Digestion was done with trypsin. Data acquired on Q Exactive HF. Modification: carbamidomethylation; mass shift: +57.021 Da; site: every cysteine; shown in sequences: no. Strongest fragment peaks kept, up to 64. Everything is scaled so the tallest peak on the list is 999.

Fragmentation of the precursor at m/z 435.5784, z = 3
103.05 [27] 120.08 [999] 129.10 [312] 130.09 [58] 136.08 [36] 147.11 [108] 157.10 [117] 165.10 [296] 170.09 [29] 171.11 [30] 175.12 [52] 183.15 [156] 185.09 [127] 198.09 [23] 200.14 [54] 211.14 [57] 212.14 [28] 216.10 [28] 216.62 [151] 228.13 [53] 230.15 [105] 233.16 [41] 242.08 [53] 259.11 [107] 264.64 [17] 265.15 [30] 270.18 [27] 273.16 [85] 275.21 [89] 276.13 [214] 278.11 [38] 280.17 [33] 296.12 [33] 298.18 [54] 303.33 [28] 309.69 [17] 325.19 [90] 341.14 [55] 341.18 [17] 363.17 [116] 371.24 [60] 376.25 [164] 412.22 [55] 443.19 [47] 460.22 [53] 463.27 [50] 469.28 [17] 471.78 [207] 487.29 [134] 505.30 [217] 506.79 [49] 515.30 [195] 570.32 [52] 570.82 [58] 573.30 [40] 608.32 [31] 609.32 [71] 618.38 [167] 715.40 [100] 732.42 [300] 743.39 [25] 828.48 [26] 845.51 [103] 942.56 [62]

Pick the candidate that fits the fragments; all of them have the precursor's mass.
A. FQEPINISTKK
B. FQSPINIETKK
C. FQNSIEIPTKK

Answer: B (FQSPINIETKK). Matched b and y ions by option: 5 for A, 15 for B and 5 for C.

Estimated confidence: confident, 99%
Labelled peaks: 120.08 -> imm. F, 129.10 -> y1-H2O+, 732.42 -> y6+, 505.30 -> y4+, 276.13 -> b2+, 471.78 -> y8++, 515.30 -> y9++, 618.38 -> y5+, 376.25 -> y3+, 183.15 -> internal PI-CO, 487.29 -> y4-H2O+, 185.09 -> internal SP, 157.10 -> internal SP-CO, 363.17 -> b3+, 147.11 -> y1+, 259.11 -> b2-NH3+, 230.15 -> internal TK, 845.51 -> y7+, 715.40 -> y6-NH3+, 325.19 -> internal PIN, 275.21 -> y2+, 942.56 -> y8+, 570.82 -> y10-NH3++, 130.09 -> y1-NH3+, 211.14 -> internal PI, 412.22 -> internal SPIN, 200.14 -> internal IN-CO, 298.18 -> internal SPI, 228.13 -> internal IN, 460.22 -> b4+, 570.32 -> y10-H2O++, 463.27 -> y8-NH3++, 506.79 -> y9-NH3++, 443.19 -> b4-NH3+, 573.30 -> b5+, 280.17 -> internal SPI-H2O, 216.10 -> internal QS, 212.14 -> internal TK-H2O, 828.48 -> y7-NH3+, 198.09 -> internal QS-H2O, 309.69 -> y5++